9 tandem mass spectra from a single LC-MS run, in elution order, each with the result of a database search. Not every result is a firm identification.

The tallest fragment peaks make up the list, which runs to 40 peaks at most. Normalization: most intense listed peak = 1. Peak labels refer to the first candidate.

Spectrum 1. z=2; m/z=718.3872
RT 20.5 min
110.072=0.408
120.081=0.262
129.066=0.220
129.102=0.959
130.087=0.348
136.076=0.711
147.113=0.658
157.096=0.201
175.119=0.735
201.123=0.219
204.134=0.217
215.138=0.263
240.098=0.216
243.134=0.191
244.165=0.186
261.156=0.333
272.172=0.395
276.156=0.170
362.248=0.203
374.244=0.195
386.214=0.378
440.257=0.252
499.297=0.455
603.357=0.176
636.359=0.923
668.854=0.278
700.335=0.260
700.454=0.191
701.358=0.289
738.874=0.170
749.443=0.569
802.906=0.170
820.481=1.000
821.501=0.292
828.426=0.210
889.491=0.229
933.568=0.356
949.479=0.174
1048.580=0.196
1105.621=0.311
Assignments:
m/z 175.119: y(1)
m/z 272.172: y(2)
m/z 386.214: y(3)
m/z 499.297: y(4)
m/z 636.359: y(5)
m/z 749.443: y(6)
m/z 820.481: y(7)
m/z 933.568: y(8)
m/z 1048.580: y(9)
m/z 1105.621: y(10)
m/z 668.854: y(13)^2
m/z 157.096: b(2)
m/z 129.102: a(2)
m/z 110.072: imm. H
Peptide call: VGSSGDIALHINPR (very strong, 99%)
Calculated mass: 1434.7579 Da
Error: +1.3 ppm
Measured neutral mass: 1434.760 Da

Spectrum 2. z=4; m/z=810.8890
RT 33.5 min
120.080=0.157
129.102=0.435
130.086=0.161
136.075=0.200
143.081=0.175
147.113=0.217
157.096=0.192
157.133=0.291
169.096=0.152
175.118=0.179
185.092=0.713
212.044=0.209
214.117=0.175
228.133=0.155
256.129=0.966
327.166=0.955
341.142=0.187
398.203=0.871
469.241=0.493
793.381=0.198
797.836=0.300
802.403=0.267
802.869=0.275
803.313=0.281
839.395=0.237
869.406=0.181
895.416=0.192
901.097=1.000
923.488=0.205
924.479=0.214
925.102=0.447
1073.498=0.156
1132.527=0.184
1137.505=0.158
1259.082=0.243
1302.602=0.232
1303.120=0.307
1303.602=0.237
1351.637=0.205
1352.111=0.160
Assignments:
m/z 147.113: y(1)
m/z 1259.082: y(24)^2
m/z 1302.602: y(25)^2
m/z 901.097: y(26)^3
m/z 185.092: b(2)
m/z 256.129: b(3)
m/z 327.166: b(4)
m/z 398.203: b(5)
m/z 469.241: b(6)
m/z 895.416: b(12)
m/z 129.102: y(1)-H2O
m/z 130.086: y(1)-NH3
m/z 157.096: a(2)
m/z 228.133: a(3)
m/z 143.081: AA internal
m/z 169.096: AP internal
m/z 214.117: AAA internal
Peptide call: (ac)-AAAAAAAPSGGGGGGEEERLEEKSEDQDLQGLK (strong, 90%)
Calculated mass: 3239.5178 Da
Error: +2.8 ppm
Measured neutral mass: 3239.527 Da

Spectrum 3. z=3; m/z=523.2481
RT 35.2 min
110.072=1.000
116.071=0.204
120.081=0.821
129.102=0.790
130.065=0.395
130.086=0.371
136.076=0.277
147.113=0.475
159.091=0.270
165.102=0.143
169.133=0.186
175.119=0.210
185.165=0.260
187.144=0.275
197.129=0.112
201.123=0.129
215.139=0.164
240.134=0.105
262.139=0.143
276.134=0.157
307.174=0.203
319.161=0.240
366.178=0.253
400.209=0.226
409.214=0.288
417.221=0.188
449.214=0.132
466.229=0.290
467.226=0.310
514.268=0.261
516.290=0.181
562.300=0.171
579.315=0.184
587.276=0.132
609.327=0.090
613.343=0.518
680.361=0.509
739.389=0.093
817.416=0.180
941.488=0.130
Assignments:
m/z 175.119: y(1)
m/z 417.221: y(3)
m/z 516.290: y(4)
m/z 613.343: y(5)
m/z 307.174: y(5)^2
m/z 276.134: b(2)
m/z 739.389: y(7)-H2O
m/z 120.081: imm. F
m/z 136.076: imm. Y
m/z 159.091: imm. W
Peptide call: FQAYDWGSPVQNR (strong, 90%)
Calculated mass: 1566.7215 Da
Error: +0.6 ppm
Measured neutral mass: 1566.722 Da

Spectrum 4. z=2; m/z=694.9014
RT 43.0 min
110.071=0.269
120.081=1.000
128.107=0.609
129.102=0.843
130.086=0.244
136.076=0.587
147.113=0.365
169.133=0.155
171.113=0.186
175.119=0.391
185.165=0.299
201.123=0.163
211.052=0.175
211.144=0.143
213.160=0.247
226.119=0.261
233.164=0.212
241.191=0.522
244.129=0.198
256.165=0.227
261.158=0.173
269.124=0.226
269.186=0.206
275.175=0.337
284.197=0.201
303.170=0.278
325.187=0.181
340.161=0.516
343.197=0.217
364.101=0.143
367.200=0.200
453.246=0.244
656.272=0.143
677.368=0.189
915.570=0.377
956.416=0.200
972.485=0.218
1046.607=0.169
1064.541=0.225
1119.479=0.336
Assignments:
m/z 147.113: y(1)
m/z 915.570: y(8)
m/z 1046.607: y(9)
m/z 244.129: b(2)
m/z 343.197: b(3)
m/z 129.102: y(1)-H2O
m/z 130.086: y(1)-NH3
m/z 226.119: b(2)-H2O
m/z 325.187: b(3)-H2O
m/z 120.081: imm. F
Peptide call: DKVMPLIIQGFK (strong, 90%)
Calculated mass: 1387.7897 Da
Error: -1.1 ppm
Measured neutral mass: 1387.788 Da

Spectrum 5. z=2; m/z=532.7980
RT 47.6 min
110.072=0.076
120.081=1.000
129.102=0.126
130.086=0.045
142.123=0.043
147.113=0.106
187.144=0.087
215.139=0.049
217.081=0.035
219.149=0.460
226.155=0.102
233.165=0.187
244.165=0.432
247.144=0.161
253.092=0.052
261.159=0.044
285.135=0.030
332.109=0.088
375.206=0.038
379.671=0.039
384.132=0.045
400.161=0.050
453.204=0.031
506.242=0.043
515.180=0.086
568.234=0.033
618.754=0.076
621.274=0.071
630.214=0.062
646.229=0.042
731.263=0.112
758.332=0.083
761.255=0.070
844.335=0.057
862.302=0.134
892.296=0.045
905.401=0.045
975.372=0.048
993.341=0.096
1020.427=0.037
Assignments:
m/z 120.081: imm. F
Peptide call: SFPNLAFIR (weak, 60%); else VFQFLWPK (very weak, 10%)
The fragments do not clearly separate these candidates.
Measured neutral mass: 1063.581 Da
Likely also present: VFITDDFHDMMPK, 3+, precursor 532.58. Ions: y(1) 147.113, y(2) 244.165, b(2) 247.144, y(3) 375.206, y(5) 621.274, y(6) 758.332, y(7) 905.401, y(8) 1020.427

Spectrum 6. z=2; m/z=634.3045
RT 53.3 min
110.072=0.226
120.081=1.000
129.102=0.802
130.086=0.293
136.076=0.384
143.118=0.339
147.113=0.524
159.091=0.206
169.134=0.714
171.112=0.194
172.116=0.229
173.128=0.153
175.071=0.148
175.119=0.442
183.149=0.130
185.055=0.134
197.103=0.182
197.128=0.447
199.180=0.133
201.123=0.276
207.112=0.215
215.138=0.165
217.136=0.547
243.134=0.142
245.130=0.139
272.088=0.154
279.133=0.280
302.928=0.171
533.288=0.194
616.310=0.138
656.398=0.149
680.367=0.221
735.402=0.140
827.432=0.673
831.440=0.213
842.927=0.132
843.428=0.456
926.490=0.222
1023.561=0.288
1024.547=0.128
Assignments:
m/z 147.113: y(1)
m/z 831.440: y(6)
m/z 129.102: y(1)-H2O
m/z 130.086: y(1)-NH3
m/z 185.055: b(2)-H2O
m/z 272.088: b(3)-H2O
m/z 175.071: a(2)
m/z 120.081: imm. F
Peptide call: DSSFFDKFFK (weak, 60%)
Measured neutral mass: 1266.594 Da

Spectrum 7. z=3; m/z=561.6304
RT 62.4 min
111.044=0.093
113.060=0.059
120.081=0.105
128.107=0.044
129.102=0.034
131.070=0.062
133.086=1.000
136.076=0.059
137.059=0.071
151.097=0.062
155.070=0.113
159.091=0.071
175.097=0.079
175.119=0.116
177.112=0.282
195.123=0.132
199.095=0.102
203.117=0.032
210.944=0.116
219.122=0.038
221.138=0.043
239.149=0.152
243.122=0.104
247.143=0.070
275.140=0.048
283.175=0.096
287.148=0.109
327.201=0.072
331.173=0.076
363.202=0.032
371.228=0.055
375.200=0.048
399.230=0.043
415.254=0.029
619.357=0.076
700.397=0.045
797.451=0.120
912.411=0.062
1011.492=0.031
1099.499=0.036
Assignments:
m/z 175.119: y(1)
m/z 700.397: y(6)
m/z 797.451: y(7)
m/z 399.230: y(7)^2
Peptide call: DMEALNVLPPDVLTR (weak, 60%)
Measured neutral mass: 1681.869 Da

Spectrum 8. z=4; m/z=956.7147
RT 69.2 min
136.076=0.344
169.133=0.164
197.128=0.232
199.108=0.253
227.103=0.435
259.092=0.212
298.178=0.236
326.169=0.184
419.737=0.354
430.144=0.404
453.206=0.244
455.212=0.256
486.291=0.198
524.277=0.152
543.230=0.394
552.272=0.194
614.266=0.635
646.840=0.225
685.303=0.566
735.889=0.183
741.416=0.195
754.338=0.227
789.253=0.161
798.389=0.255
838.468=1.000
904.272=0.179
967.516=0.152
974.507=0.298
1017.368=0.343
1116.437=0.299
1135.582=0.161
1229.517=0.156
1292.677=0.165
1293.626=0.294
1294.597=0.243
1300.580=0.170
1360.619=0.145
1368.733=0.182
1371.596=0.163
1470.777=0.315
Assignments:
m/z 486.291: y(4)
m/z 741.416: y(7)
m/z 838.468: y(8)
m/z 419.737: y(8)^2
m/z 967.516: y(9)
m/z 1292.677: y(12)
m/z 646.840: y(12)^2
m/z 1294.597: b(10)
m/z 298.178: PVT internal
m/z 326.169: EPV internal
m/z 455.212: EEPV internal
Peptide call: DFQTLENWM(ox)LQTLNEEPVTPEPEVEPPSAPELK (weak, 60%)
Measured neutral mass: 3822.830 Da

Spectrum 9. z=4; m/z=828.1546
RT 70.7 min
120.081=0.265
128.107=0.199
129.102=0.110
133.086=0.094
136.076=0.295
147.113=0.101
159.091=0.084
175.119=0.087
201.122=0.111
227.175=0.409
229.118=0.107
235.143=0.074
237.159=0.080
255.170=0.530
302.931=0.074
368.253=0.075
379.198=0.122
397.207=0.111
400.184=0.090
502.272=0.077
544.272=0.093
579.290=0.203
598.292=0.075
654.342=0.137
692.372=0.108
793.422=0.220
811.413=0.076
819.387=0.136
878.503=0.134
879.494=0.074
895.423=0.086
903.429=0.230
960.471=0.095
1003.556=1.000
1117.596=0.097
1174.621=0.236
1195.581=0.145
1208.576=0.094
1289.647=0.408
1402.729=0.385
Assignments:
m/z 147.113: y(1)
m/z 811.413: y(7)
m/z 1195.581: y(11)
m/z 598.292: y(11)^2
m/z 895.423: b(8)
m/z 1208.576: b(11)
m/z 129.102: y(1)-H2O
m/z 397.207: y(7)-H2O^2
m/z 502.272: b(5)-H2O
m/z 1289.647: b(12)-H2O
m/z 120.081: imm. F
m/z 136.076: imm. Y
m/z 159.091: imm. W
Peptide call: EPPPVYPDLAEVVGYQWSSPSEATESFLSK (weak, 60%)
Measured neutral mass: 3308.589 Da

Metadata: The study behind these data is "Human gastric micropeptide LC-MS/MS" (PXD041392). Sampled organism(s): Homo sapiens. Experimental condition: extract: 3-10 kDa ultrafiltration fraction. The protease used was trypsin. The mass spectrometer used was Orbitrap Fusion Lumos, with HCD as the fragmentation method.